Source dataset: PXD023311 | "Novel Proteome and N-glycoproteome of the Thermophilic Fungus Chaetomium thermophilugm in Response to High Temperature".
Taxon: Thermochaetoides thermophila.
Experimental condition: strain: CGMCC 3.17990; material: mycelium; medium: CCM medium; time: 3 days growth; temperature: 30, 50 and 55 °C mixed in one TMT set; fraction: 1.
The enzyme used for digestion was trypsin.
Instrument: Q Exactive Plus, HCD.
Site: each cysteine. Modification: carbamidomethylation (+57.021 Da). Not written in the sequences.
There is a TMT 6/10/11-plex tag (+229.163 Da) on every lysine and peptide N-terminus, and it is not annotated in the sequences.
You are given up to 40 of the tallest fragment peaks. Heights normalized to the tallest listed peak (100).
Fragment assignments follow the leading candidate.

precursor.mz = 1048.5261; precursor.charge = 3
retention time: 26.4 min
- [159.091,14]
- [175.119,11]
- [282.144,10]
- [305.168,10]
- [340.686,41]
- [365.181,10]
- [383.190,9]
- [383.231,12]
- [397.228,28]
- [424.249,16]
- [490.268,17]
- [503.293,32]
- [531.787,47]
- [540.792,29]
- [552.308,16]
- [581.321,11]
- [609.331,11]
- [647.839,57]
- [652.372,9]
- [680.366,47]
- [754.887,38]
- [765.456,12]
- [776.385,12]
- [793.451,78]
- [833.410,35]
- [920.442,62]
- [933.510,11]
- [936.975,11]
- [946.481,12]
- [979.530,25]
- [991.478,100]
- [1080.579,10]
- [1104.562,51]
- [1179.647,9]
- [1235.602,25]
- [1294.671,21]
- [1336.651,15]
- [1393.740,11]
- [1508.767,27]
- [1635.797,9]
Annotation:
imm. W	159.091
y1	175.119
b4^2	305.168
b5^2	340.686
b6^2	397.228
b2	424.249
b7^2	490.268
y4	503.293
b8-H2O^2	531.787
b8^2	540.792
b3	552.308
b9-H2O^2	581.321
b4	609.331
b10^2	647.839
a5	652.372
b5	680.366
b12^2	754.887
a6	765.456
y7	776.385
b6	793.451
y8	833.410
y9	920.442
b7	979.530
y10	991.478
b8	1080.579
y11	1104.562
b9	1179.647
y12	1235.602
b10	1294.671
y13	1336.651
b11	1393.740
b12	1508.767
y16	1635.797
Putative peptide: GHQGAIWTVDVDPTTTMIASGSADNTIR (prob. 99%)
PTMs: only the fixed ones | Theoretical neutral mass: 3142.5556 Da | Mass error: +0.3 ppm | Cleavages seen: 20 of 27 | Protein match: Eukaryotic translation initiation factor 3 subunit I (TIF34, G0S9H3) | Order not shown by the fragments: G1-H2, P13-T15, S22-D24, N25-I27